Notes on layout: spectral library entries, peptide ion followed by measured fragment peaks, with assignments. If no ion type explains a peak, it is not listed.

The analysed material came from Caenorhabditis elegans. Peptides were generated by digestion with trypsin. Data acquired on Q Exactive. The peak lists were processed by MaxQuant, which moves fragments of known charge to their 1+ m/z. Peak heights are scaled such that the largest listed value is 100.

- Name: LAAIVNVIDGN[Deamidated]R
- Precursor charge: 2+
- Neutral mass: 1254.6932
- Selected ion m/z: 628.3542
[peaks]
157.133 = 33 = a2+; 175.119 = 14 = y1+; 185.128 = 84 = b2+;
256.165 = 86 = b3+; 347.166 = 18 = y3+; 575.275 = 22 = y5+;
788.393 = 49 = y7+; 887.456 = 100 = y8+
Confidence: almost certain

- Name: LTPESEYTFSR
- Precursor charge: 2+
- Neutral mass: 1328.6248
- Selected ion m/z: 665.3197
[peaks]
158.092 = 3 = y1-NH3+; 175.119 = 13 = y1+; 187.144 = 13 = a2+;
215.139 = 6 = b2+; 409.221 = 3 = y3+; 443.179 = 3 = int. PESE;
510.268 = 6 = y4+; 673.330 = 13 = y5+; 889.405 = 48 = y7+;
1018.448 = 21 = y8+; 1097.493 = 13 = y9-H2O+; 1115.503 = 100 = y9+
Confidence: highly likely

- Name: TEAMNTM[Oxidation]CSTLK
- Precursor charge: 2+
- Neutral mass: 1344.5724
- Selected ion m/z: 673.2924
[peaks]
147.113 = 14 = y1+; 175.090 = 7 = int. AM-CO; 203.085 = 4 = int. AM;
203.102 = 90 = a2+; 231.097 = 100 = b2+; 302.134 = 71 = b3+;
551.283 = 3 = y5+; 698.321 = 6 = y6+; 735.373 = 6 = y7-CH4SO+;
799.367 = 14 = y7+; 913.414 = 36 = y8+; 1044.451 = 21 = y9+;
1051.491 = 21 = y10-CH4SO+; 1115.485 = 38 = y10+
Confidence: almost certain